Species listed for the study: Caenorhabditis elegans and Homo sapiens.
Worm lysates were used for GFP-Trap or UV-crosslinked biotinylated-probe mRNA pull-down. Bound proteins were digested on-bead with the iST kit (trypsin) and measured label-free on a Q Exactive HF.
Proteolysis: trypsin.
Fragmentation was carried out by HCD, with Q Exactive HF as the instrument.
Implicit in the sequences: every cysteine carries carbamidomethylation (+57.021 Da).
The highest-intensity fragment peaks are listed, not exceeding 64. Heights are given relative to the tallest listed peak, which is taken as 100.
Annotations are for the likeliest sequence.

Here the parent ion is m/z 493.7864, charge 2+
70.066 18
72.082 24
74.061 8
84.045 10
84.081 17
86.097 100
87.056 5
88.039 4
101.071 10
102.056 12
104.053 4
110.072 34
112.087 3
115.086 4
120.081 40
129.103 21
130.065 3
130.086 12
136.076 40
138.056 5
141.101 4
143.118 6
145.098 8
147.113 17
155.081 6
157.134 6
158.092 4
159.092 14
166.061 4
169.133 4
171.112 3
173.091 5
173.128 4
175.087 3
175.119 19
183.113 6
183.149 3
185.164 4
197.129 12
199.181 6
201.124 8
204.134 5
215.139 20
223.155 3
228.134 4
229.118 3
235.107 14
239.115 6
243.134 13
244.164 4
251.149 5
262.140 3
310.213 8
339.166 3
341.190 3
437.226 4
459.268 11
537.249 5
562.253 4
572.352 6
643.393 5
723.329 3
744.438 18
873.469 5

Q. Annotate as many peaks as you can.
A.
86.097 imm. L/I
215.139 a2
175.119 y1
744.438 y7
243.134 b2
102.056 imm. E
459.268 y4
84.045 imm. E-H2O
74.061 imm. T
572.352 y5
643.393 y6
87.056 imm. N
158.092 y1-NH3
112.087 imm. R-NH3

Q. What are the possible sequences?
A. IETALGLNR (almost certain)

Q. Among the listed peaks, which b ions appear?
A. b2.

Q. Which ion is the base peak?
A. The signal at m/z 86.097 is annotated imm. L/I: the immonium ion of leucine or isoleucine.

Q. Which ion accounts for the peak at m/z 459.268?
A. The annotation at m/z 459.268 is y4, which stands for the last 4 residues (GLNR), charge 1+.